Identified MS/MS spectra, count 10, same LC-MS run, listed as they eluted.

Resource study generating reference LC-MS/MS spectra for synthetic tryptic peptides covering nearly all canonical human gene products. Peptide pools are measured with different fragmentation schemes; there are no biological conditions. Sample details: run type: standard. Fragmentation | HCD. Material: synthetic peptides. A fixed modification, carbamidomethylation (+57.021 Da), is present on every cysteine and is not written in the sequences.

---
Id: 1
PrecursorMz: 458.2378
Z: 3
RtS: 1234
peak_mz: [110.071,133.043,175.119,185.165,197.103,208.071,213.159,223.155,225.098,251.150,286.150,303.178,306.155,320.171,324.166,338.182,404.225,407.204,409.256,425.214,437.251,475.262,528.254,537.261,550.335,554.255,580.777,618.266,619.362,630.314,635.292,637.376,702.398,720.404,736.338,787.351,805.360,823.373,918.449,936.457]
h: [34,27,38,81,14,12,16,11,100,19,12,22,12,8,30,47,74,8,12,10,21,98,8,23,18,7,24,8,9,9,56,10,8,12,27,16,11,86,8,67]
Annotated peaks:
175.119 y1 +R
303.178 y2 +Q
404.225 y3 +T
475.262 y4 +A
635.292 y5 +C
736.338 y6 +T
823.373 y7 +S
936.457 y8 +L
537.261 y9^2 +H
580.777 y10^2 +S
630.314 y11^2 +V
213.159 b2 +LV
437.251 b4 +SH
550.335 b5 +L
286.150 y2-17
618.266 y5-17
805.360 y7-18
918.449 y8-18
528.254 y9-18^2
619.362 b6-18
720.404 b7-18
185.165 a2
409.256 a4
197.103 internal-SH-28
223.155 internal-HL-28
225.098 internal-SH
251.150 internal-HL
306.155 internal-VSH-18
320.171 internal-SHL-18
324.166 internal-VSH
338.182 internal-SHL
425.214 internal-SHLS
110.071 imm. H
133.043 imm. C(cam)
Best match: LVSHLSTCATQR
Confidence: secure

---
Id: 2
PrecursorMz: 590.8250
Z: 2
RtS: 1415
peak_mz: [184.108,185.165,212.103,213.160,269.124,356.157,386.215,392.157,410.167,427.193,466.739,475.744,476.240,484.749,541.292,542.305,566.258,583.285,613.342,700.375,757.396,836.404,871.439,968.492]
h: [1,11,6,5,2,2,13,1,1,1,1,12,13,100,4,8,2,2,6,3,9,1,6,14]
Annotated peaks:
386.215 y3 +PNR
542.305 y5 +GV
613.342 y6 +A
700.375 y7 +S
757.396 y8 +G
871.439 y9 +N
968.492 y10 +P
484.749 y10^2
541.292 y11^2 +L
213.160 b2 +VL
475.744 y10-18^2
476.240 y10-17^2
185.165 a2
184.108 internal-PN-28
212.103 internal-PN
269.124 internal-PNG
356.157 internal-PNGS
427.193 internal-PNGSA
Best match: VLPNGSAGVPNR
Confidence: secure

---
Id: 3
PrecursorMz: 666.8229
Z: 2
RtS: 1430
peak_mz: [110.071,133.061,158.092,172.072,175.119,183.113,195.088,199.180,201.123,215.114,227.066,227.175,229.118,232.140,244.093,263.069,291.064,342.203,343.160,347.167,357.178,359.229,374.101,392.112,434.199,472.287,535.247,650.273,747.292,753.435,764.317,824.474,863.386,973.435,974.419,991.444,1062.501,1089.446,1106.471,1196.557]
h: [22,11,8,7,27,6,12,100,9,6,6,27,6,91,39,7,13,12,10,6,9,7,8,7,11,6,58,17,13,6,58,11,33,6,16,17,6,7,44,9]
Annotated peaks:
175.119 y1 +R
232.140 y2 +G
347.167 y3 +D
434.199 y4 +S
535.247 y5 +T
650.273 y6 +D
764.317 y7 +N
863.386 y8 +V
991.444 y9 +Q
1106.471 y10 +D
227.175 b2 +LI
342.203 b3 +D
158.092 y1-17
215.114 y2-17
747.292 y7-17
973.435 y9-18
974.419 y9-17
1089.446 y10-17
199.180 a2
201.123 internal-ID-28
229.118 internal-ID
244.093 internal-DQ
343.160 internal-DQV
357.178 internal-IDQ
Best match: LIDQVNDTSDGR
Confidence: secure

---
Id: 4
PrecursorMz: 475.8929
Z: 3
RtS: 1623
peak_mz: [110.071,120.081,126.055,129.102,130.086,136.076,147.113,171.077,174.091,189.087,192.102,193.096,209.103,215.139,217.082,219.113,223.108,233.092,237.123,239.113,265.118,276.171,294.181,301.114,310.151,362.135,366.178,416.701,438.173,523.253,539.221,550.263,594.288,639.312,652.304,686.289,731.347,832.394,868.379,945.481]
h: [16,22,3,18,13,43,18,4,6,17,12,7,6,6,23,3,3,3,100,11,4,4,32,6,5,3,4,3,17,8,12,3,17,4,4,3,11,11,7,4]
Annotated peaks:
147.113 y1 +K
294.181 y2 +F
523.253 y4 +ND
731.347 y6 +HA
366.178 y6^2
945.481 y8 +IT
265.118 b2 +TY
832.394 b7
416.701 b7^2
129.102 y1-18
130.086 y1-17
276.171 y2-18
237.123 a2
189.087 internal-SE-28
209.103 internal-HA
215.139 internal-IT
217.082 internal-SE
239.113 internal-TH
301.114 internal-AND
310.151 internal-THA
438.173 internal-HAND
110.071 imm. H
120.081 imm. F
136.076 imm. Y
Best match: TYSEITHANDFK
Confidence: secure

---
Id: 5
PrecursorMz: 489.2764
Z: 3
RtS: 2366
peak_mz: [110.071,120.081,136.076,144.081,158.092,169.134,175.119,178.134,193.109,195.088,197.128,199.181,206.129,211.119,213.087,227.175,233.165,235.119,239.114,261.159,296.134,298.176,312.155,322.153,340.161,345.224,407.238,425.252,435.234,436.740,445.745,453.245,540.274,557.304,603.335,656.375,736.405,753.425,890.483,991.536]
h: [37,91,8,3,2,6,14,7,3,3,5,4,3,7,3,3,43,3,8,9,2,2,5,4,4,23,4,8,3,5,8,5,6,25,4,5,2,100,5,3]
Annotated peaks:
175.119 y1 +R
345.224 y3 +VA
557.304 y5 +PD
603.335 y11^2
261.159 b2 +FL
158.092 y1-17
540.274 y5-17
233.165 a2
169.134 internal-PV-28
197.128 internal-PV
211.119 internal-TH-28
213.087 internal-PD
235.119 internal-HP
239.114 internal-TH
312.155 internal-PDV
322.153 internal-TTH-18
340.161 internal-TTH
435.234 internal-THPV
453.245 internal-LTTH
110.071 imm. H
120.081 imm. F
Best match: FLTTHPVLPDVAR
Confidence: probable

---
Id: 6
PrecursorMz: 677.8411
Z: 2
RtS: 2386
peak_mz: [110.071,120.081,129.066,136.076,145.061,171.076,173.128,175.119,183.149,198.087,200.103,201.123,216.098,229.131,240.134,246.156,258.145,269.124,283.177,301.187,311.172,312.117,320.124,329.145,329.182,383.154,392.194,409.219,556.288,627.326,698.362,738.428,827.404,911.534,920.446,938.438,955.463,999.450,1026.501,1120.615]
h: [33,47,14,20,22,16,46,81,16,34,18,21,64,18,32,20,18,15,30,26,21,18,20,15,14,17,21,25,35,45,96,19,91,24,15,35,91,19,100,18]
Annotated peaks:
175.119 y1 +R
246.156 y2 +A
409.219 y3 +Y
556.288 y4 +F
627.326 y5 +A
698.362 y6 +A
827.404 y7 +E
955.463 y8 +Q
1026.501 y9 +A
129.066 b2 +AG
216.098 b3 +S
329.182 b4 +L
229.131 y2-17
392.194 y3-17
938.438 y8-17
198.087 b3-18
311.172 b4-18
301.187 a4
145.061 internal-GS
173.128 internal-SL-28
200.103 internal-AQ
201.123 internal-SL
240.134 internal-GSL-18
258.145 internal-GSL
329.145 internal-AQE
120.081 imm. F
136.076 imm. Y
Best match: AGSLAQEAAFYAR
Confidence: secure

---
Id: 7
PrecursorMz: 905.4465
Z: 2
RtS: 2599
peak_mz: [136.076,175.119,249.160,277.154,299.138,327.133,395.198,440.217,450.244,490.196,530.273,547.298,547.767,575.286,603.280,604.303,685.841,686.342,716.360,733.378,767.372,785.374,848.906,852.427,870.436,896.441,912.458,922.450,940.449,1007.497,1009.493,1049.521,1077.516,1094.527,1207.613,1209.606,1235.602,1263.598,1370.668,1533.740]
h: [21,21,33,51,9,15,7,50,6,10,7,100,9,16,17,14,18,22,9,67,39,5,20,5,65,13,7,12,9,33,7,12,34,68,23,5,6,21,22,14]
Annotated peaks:
175.119 y1 +R
450.244 y3 +FQ
547.298 y4 +P
733.378 y5 +W
870.436 y6 +H
1007.497 y7 +H
1094.527 y8 +S
547.767 y8^2
1207.613 y9 +I
1370.668 y10 +Y
685.841 y10^2
1533.740 y11 +Y
767.372 y11^2
848.906 y12^2 +Y
277.154 b2 +IY
440.217 b3 +Y
603.280 b4 +Y
716.360 b5 +I
940.449 b7 +SH
1077.516 b8 +H
1263.598 b9 +W
530.273 y4-17
922.450 b7-18
249.160 a2
575.286 a4
912.458 a7
1049.521 a8
1235.602 a9
896.441 precursor-18^2
299.138 internal-YY-28
327.133 internal-YY
490.196 internal-YYY
136.076 imm. Y
686.342 y10^2 iso1
Best match: IYYYISHHWPFQR
Confidence: secure

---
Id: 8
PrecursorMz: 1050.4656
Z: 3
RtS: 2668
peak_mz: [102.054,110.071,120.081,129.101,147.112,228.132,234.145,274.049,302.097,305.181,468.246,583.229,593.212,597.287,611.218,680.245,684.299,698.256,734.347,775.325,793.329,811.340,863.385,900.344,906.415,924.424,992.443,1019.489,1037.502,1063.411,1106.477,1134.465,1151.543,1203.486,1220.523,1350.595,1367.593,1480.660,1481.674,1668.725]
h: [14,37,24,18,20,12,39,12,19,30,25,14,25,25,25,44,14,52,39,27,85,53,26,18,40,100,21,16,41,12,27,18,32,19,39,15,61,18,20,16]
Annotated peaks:
147.112 y1 +K
234.145 y2 +S
305.181 y3 +A
468.246 y4 +Y
597.287 y5 +E
734.347 y6 +H
863.385 y7 +E
992.443 y8 +E
1106.477 y9 +N
1220.523 y10 +N
1367.593 y11 +F
684.299 y11^2
1480.660 y12 +I
129.101 y1-18
1203.486 y10-17
302.097 internal-EDG
102.054 imm. E
110.071 imm. H
120.081 imm. F
1481.674 y12 iso1
Best match: CNISHSIILNSEDGEIFNNEEHEYASK
Confidence: probable

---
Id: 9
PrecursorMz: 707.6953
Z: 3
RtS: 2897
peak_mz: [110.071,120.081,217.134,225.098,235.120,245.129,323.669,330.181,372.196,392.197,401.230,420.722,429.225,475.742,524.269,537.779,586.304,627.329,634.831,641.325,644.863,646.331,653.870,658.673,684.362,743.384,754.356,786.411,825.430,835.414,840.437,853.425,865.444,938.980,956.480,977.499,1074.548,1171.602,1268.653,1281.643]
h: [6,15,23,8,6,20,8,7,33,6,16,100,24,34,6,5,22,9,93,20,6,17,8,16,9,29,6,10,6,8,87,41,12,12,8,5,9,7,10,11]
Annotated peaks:
646.331 y6
323.669 y6^2
743.384 y7 +P
372.196 y7^2
840.437 y8 +P
420.722 y8^2
977.499 y9 +H
1074.548 y10 +P
537.779 y10^2
1171.602 y11 +P
586.304 y11^2
1268.653 y12 +P
634.831 y12^2
684.362 y13^2 +V
786.411 y15^2 +GF
865.444 y17^2 +GT
938.980 y18^2 +F
658.673 y19^3 +P
245.129 b2 +FP
392.197 b3 +F
754.356 b7
853.425 b8 +V
1281.643 b12
641.325 b12^2
835.414 b8-18
217.134 a2
825.430 a8
235.120 internal-PH
429.225 internal-PPPH
110.071 imm. H
120.081 imm. F
Best match: FPFGTGFVPPPHPPPYGPGR
Confidence: probable

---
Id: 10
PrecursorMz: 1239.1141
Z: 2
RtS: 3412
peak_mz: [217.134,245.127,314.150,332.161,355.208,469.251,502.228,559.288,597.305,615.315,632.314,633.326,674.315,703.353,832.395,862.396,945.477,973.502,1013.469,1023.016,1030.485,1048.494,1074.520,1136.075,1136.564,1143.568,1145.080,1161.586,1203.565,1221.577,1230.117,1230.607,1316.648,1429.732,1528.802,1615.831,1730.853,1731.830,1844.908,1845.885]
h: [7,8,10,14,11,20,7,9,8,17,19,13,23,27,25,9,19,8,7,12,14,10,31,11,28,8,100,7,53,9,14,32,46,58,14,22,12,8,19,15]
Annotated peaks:
355.208 y3 +HAK
469.251 y4 +N
632.314 y5 +Y
703.353 y6 +A
832.395 y7 +E
945.477 y8 +I
1074.520 y9 +E
1203.565 y10 +E
1316.648 y11 +L
1429.732 y12 +L
1528.802 y13 +V
1615.831 y14 +S
1730.853 y15 +D
1844.908 y16 +N
1023.016 y18^2 +SL
1145.080 y20^2 +PF
633.326 b6
862.396 b8 +ND
1048.494 b10 +SV
1161.586 b11 +L
1136.075 y20-18^2
1136.564 y20-17^2
502.228 b5-18
615.315 b6-18
1030.485 b10-18
1143.568 b11-18
1230.117 precursor-18^2
1230.607 precursor-17^2
217.134 internal-PF-28
245.127 internal-PF
314.150 internal-SPF-18
332.161 internal-SPF
559.288 internal-PFSLN
674.315 internal-PFSLND
Best match: TSPFSLNDSVLLEEIEAYNHAK
Confidence: secure